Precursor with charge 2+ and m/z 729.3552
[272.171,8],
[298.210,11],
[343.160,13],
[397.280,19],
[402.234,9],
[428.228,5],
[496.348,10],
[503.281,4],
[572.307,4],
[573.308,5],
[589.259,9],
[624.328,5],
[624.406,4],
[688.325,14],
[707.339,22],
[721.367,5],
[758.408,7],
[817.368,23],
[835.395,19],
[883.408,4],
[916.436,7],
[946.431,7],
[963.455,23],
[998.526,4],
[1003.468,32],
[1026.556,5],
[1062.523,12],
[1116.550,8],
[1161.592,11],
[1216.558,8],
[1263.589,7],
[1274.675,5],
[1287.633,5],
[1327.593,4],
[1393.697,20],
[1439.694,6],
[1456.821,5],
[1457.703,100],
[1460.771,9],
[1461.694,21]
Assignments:
* 883.408 = y7
* 1216.558 = y9 +WF
* 428.228 = b3 +LQW
* 1327.593 = y10-NH3
* 1457.703 = p
Call: LQWFHSHLDM[Oxidation]K - 90%
Mods: oxidation on M10 | Precursor error: +2.5 ppm | Matched intensity: 24% | Bonds covered: 3 of 10 | Organism: Mus musculus | Neutral mass: 1456.696 Da | Residues whose order the peaks leave open: L1-Q2, H5-K11

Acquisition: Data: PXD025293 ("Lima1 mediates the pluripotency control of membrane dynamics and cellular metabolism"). Sample source (organism): Mus musculus. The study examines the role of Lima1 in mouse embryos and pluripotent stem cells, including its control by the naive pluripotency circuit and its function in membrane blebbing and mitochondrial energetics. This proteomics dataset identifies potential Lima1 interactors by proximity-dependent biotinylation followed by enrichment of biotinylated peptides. The sample: treatment: proximity-dependent biotinylation of Lima1 interactors; extract: anti-biotin antibody enrichment of biotinylated peptides. The proteins had been digested by trypsin. The data come from timsTOF Pro. Charge deconvolution was applied to those fragments whose charge was readable.